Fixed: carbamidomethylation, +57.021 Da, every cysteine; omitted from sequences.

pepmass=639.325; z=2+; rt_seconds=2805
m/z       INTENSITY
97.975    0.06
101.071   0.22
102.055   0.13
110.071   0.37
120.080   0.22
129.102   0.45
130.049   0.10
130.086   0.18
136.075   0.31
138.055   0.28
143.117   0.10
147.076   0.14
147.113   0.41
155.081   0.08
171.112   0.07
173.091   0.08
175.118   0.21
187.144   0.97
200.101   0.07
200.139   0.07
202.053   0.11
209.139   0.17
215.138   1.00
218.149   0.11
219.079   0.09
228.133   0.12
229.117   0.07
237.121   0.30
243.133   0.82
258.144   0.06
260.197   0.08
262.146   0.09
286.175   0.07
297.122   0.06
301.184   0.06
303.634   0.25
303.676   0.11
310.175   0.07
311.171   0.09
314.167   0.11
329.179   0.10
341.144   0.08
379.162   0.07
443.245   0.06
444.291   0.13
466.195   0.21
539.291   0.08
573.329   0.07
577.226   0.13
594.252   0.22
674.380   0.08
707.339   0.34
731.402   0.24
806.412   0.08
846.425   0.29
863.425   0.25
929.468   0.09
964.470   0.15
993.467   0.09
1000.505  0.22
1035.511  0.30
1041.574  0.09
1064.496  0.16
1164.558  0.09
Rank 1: not identified
Precursor neutral mass: 1276.635 Da

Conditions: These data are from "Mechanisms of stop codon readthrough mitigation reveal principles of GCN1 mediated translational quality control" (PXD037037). Species listed for the study: Caenorhabditis elegans and Homo sapiens. Cleaved with trypsin. Setup: Q Exactive HF, HCD.